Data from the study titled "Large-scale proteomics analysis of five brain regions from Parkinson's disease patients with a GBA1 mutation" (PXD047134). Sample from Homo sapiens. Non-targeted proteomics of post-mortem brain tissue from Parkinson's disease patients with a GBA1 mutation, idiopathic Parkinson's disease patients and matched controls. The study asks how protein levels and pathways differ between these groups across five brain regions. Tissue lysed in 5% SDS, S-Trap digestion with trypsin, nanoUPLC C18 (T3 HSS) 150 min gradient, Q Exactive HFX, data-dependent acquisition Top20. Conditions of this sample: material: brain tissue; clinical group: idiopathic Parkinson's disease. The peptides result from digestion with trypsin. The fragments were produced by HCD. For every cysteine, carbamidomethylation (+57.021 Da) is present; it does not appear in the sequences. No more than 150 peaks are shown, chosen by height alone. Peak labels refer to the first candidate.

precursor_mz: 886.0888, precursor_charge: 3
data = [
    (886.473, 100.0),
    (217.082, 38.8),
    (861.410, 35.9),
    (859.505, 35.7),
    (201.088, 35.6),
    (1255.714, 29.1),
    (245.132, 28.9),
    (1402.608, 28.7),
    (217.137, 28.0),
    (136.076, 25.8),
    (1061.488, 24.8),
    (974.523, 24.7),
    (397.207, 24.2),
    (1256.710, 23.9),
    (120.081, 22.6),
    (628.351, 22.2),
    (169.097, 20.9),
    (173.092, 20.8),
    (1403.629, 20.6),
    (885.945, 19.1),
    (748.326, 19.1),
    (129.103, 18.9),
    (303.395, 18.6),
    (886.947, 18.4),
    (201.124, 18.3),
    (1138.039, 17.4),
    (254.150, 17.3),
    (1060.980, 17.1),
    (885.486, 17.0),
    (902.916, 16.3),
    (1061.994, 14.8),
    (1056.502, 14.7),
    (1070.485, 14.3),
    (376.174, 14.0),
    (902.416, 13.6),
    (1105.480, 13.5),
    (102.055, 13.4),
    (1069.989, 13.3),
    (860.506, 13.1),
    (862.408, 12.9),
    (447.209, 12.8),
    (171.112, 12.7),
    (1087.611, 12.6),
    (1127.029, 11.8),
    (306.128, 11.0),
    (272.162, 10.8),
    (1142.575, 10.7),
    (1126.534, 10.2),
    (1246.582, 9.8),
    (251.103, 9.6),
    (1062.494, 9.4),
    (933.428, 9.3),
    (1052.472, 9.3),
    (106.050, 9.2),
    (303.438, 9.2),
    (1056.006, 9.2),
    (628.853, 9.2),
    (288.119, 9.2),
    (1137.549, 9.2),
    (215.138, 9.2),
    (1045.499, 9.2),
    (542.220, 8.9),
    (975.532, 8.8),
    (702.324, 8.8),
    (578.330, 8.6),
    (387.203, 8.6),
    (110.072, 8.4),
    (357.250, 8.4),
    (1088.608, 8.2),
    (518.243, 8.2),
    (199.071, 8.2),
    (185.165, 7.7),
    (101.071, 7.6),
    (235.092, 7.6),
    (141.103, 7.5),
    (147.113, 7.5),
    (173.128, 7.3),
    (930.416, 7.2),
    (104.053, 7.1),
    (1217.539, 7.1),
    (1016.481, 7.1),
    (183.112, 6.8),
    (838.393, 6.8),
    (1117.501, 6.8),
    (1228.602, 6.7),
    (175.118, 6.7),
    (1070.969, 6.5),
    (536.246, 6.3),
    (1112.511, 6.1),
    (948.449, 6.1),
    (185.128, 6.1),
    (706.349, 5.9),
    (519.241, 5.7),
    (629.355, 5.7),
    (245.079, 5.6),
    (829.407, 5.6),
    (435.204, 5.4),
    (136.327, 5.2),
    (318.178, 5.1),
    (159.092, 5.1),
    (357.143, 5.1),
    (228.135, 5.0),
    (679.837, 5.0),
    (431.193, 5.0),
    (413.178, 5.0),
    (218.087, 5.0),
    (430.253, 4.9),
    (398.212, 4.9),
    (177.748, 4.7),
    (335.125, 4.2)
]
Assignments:
m/z 106.050: y1 +S
m/z 235.092: y2 +E
m/z 306.128: y3 +A
m/z 706.349: y7
m/z 245.132: b2 +ML
m/z 376.174: b3 +M
m/z 447.209: b4 +A
m/z 518.243: b5 +A
m/z 933.428: b9
m/z 1105.480: b11 +GD
m/z 702.324: b14 2+ +GKI
m/z 902.416: b18 2+
m/z 1069.989: b21 2+ +FST
m/z 1126.534: b22 2+ +L
m/z 217.082: y2-H2O
m/z 288.119: y3-H2O
m/z 1060.980: b21-H2O 2+
m/z 1061.488: b21-NH3 2+
m/z 217.137: a2
m/z 387.203: int. LMAA
m/z 102.055: Imm-E
m/z 104.053: Imm-M
m/z 120.081: Imm-F
m/z 218.087: y2-H2O 13C
m/z 519.241: b5 13C
m/z 902.916: b18 2+ 13C
m/z 1061.994: b21-NH3 2+ 13C
m/z 1062.494: b21-NH3 2+ 13C2
m/z 1070.485: b21 2+ 13C
m/z 1127.029: b22 2+ 13C
Proposed sequence: MLMAAGDKDGDGKIGVDEFSTLVAES - 99%
Modifications: none | Elemental formula: C112H182N28O42S2 | Monoisotopic mass: 2655.2408 Da | Mass error: +1.4 ppm | Backbone bonds with an ion: 14 of 25 | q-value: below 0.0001 | Stretches of unproven order: M1-L2, G6-D9, G10-D11, G12-I14, G15-E18, S20-T21
Looks chimeric with: DYTRPDLPSGDGQPALDPAIAAAFAK (3+), giving y1 147.113, b4 536.246, y6 578.330, b6 748.326, y9 859.505, b7 861.410, y10 974.523, b9 1045.499, y11 1087.611, b11 1217.539